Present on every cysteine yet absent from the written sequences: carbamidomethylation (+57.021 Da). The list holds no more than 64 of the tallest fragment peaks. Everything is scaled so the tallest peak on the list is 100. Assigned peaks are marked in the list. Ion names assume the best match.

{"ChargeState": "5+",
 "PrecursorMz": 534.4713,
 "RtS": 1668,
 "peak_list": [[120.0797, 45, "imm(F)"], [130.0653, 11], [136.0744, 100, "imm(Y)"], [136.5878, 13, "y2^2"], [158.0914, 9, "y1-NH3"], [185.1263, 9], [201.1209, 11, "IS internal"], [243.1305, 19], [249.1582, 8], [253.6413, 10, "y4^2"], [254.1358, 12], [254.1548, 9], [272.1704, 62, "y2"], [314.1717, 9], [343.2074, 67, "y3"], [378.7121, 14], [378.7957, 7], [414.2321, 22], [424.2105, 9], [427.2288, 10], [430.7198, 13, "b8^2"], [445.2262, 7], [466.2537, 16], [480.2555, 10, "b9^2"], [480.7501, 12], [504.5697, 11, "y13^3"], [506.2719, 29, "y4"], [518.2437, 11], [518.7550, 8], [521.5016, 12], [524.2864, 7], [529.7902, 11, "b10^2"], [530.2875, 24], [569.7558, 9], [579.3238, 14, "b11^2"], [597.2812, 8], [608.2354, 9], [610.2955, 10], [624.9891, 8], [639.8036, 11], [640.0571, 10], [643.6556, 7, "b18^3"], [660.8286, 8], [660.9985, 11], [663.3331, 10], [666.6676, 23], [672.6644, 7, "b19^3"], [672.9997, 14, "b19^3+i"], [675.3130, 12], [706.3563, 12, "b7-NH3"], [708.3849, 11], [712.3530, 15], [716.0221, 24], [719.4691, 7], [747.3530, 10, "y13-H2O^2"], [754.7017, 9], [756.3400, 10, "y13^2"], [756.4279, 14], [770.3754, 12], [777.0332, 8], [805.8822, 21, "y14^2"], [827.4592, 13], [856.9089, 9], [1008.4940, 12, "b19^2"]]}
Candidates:
1. LGISNHTHVVVYDGEHLGSFYAPR, probability 0.90
Formula: C121H178N34O35 | Precursor mass error: +0.3 ppm | Bond coverage: 9 of 23 | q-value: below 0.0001 | Protein: Thiosulfate sulfurtransferase (TST, Q16762) | Protein's organism: Homo sapiens | Order not fixed by the main ion series: L1-H8, Y12-G18, P23-R24

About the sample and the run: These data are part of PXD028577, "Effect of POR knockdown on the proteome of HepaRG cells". Material from Homo sapiens was analysed. Experimental condition: strain: HepaRG; material: differentiated HepaRG cells. Proteins were proteolysed with trypsin. Spectra from 6550 iFunnel Q-TOF LC/MS.